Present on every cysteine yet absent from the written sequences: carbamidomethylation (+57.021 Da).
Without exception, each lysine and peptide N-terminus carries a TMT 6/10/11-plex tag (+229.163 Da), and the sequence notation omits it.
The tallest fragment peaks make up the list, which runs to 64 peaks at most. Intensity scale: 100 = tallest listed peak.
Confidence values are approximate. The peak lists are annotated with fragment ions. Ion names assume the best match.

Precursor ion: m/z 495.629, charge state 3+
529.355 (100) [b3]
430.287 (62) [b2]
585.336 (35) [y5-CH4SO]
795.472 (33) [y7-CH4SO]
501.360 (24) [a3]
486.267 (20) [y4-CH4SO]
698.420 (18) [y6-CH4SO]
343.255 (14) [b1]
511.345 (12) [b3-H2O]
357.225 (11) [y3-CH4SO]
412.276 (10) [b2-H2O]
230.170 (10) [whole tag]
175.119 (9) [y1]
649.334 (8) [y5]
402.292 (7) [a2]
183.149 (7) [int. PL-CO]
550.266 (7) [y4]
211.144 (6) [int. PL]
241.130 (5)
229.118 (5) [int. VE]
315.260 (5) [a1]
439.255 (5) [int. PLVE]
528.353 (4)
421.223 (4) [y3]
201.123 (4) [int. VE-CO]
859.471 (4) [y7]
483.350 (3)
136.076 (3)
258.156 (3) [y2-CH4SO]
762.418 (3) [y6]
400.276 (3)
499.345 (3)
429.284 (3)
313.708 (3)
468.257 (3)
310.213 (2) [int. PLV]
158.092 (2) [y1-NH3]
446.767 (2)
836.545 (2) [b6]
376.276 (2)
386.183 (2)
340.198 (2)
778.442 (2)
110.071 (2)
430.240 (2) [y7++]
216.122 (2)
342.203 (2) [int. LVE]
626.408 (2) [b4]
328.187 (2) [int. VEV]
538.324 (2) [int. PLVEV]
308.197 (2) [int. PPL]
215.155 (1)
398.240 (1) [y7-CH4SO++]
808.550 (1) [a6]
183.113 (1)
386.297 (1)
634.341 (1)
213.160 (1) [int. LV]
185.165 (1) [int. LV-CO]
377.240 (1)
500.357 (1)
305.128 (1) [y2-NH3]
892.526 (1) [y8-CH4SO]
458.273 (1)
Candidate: LSVPPLVEVM[Oxidation]R (very strong, 99%)
Calculated mass: 1483.8635 Da; Intensity explained: 89%; Observed mass: 1483.865 Da

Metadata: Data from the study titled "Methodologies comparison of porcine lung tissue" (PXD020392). The analysed material came from Sus scrofa domesticus. The study compares lung proteomes of control pigs and pigs that breathed hydrogen sulfide, using this as a test case for MS2, SPS-MS3 and real-time-search MS3 acquisition of TMT-labelled peptides. All conditions are pooled in one TMT 11-plex, so each run holds a mix of control and H2S samples and differs only in acquisition method. Lung proteins extracted by boiling in SDS/NP-40 lysis buffer, BCA and in-gel quantitation, TMT 11-plex labelling, peptide fractionation, Orbitrap LC-MS with MS2, SPS-MS3 or RTS-MS3 acquisition. Sample conditions: material: lung tissue; tmt mix: control and hydrogen sulfide inhalation lung samples; fraction: fraction 4. The protein sample was treated with trypsin for digestion. Instrument = Orbitrap Fusion Lumos; fragmentation = HCD.